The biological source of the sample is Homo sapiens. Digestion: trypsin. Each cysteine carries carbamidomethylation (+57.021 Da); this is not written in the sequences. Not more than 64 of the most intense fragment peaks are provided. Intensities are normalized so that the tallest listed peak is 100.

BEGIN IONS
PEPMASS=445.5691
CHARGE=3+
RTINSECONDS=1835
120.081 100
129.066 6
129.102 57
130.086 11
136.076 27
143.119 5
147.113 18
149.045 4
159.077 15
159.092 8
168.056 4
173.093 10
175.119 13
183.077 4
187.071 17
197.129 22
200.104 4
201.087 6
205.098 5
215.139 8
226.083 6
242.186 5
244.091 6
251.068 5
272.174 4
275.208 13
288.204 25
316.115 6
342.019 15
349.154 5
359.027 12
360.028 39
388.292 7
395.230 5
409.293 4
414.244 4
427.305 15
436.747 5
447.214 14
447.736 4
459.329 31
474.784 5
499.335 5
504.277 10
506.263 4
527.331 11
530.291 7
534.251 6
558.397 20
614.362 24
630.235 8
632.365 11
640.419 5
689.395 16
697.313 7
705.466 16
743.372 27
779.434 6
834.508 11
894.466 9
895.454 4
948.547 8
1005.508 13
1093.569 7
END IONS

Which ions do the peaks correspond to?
{"imm. F": 120.081, "y1-H2O": 129.102, "y1-NH3": 130.086, "y1": 147.113, "a2": 159.077, "b2": 187.071, "y2": 275.208, "int N[Deamidated]AE": 316.115, "y3": 388.292, "y4": 459.329, "y8++": 474.784, "y9-H2O++": 530.291, "y5": 558.397, "b6": 630.235, "y6": 705.466, "y7": 834.508, "y8": 948.547}

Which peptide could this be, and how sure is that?
1) AN[Deamidated]AENEFVALKK (0.98)

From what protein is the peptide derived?
Keratin, type II cuticular Hb4 (KRT84, Q9NSB2), residues 261 to 272.

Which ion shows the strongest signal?
m/z 120.081 is assigned as imm. F, that is, the immonium ion of phenylalanine.